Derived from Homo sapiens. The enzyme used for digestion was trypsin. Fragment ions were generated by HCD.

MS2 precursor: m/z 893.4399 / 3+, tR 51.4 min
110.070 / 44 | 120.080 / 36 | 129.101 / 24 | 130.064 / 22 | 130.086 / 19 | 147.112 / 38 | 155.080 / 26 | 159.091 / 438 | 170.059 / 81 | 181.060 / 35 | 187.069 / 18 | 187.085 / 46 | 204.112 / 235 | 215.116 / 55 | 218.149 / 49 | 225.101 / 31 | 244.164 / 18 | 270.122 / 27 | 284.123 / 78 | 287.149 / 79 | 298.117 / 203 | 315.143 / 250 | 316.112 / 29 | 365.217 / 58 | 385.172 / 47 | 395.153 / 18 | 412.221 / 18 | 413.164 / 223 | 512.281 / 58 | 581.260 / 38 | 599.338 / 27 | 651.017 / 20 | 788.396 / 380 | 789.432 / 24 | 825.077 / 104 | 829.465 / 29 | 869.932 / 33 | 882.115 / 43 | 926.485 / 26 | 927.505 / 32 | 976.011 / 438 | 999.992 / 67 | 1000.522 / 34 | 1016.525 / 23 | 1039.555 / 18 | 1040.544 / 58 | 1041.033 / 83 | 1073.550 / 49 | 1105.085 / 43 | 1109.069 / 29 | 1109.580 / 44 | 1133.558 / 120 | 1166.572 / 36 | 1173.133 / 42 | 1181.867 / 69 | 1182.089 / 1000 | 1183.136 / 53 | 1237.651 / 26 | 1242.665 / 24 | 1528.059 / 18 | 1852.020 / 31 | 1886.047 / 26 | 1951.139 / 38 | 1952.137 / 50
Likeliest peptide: WQPGEEPAGSVVQDSRLDTIFFAK picked at isotope +1
Chance of being right: 90%
Close rivals: none found
Modified residues: none | Elemental formula: C121H181N31O38 | Intensity explained: 68% | Bond coverage: 10 of 23 | Protein: Ubiquitin carboxyl-terminal hydrolase isozyme L5 (UCHL5, Q9Y5K5) | Location: 58-81 | Species: Homo sapiens | Precursor neutral mass: 2677.298 Da (M+1 peak)
Peaks accounted for:
m/z 120.080: imm(F)
m/z 129.101: y1-H2O
m/z 130.086: y1-NH3
m/z 147.112: y1
m/z 155.080: int. PG
m/z 159.091: imm(W)
m/z 187.069: int. GE
m/z 218.149: y2
m/z 284.123: int. PGE
m/z 287.149: a2
m/z 298.117: b2-NH3
m/z 315.143: b2
m/z 316.112: int. GEE
m/z 365.217: y3
m/z 412.221: y7-H2O^2+
m/z 413.164: int. PGEE
m/z 512.281: y4
m/z 599.338: y10^2+
m/z 788.396: y22^3+
m/z 927.505: y17^2+
m/z 976.011: y18^2+
m/z 1040.544: y19^2+
m/z 1133.558: y21^2+
m/z 1182.089: y22^2+